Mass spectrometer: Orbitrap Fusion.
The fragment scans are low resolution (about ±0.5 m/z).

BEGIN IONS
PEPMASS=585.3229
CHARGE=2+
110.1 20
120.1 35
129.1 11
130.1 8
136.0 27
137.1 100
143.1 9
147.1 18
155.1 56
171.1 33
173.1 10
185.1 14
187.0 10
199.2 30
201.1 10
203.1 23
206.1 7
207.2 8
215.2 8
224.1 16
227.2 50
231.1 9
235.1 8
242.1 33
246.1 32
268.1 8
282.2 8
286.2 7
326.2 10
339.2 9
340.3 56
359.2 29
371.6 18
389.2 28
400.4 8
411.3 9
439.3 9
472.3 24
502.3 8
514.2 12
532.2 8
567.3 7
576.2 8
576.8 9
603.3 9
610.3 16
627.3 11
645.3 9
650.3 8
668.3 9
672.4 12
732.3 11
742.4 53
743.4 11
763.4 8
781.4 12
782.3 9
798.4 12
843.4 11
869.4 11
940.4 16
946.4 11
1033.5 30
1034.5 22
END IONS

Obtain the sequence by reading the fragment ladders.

The precursor at m/z 585.3229 with charge 2+ has a neutral mass of 1168.631 Da.

From the C-terminus, the y series, with water plus one proton (19.018) as its origin:
y ion 155.1: +136.1 = an unassigned stretch
y ion 242.1: +87.0 = S
y ion 389.2: +147.1 = F
y ion 502.3: +113.1 = L/I
y ion 603.3: +101.0 = T
y ion 732.3: +129.0 = E
y ion 946.4: +214.1 = a mass that would fit D + V, or L/I + T
y ion 1033.5: +87.1 = S
How far from the last y ion to MH+? 136.1 = an unassigned stretch

Reading from the N-terminal end, the b series starts at a proton (1.007):
b ion 224.1: +223.1 = an unassigned stretch
b ion 339.2: +115.1 = D
b ion 567.3: +228.1 = a mass that would fit D + L/I, or E + V, or M + P, or N + N
b ion 668.3: +101.0 = T
b ion 781.4: +113.1 = L/I
MH+ less water exceeds the last b ion by 370.2, corresponding to an unassigned stretch

Across the two ladders, b 339.2 to the complement of y 732.3: 99.1 = V

From these steps alone: <136.1>SDVETLFS<136.1>. Read L as L or I.

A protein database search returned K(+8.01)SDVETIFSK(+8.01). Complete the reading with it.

136.1 Da is K(+8.01), whose residues add up to 136.109.
136.1 Da is K(+8.01), whose residues add up to 136.109.
Total: 1168.631 Da calculated, 1168.631 Da from the precursor.

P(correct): 99%
Fragment annotation:
- F immonium, 120.1
- y1-H2O, 137.1
- y1, 155.1
- b2-H2O, 206.1
- b2-NH3, 207.2
- b2, 224.1
- y2, 242.1
- b3, 339.2
- y3, 389.2
- y4, 502.3
- b5, 567.3
- p-H2O++, 576.2
- y5, 603.3
- b6-H2O, 650.3
- b6, 668.3
- y6, 732.3
- b7-H2O, 763.4
- b7, 781.4
- y8, 946.4
- y9, 1033.5
- y9 iso1, 1034.5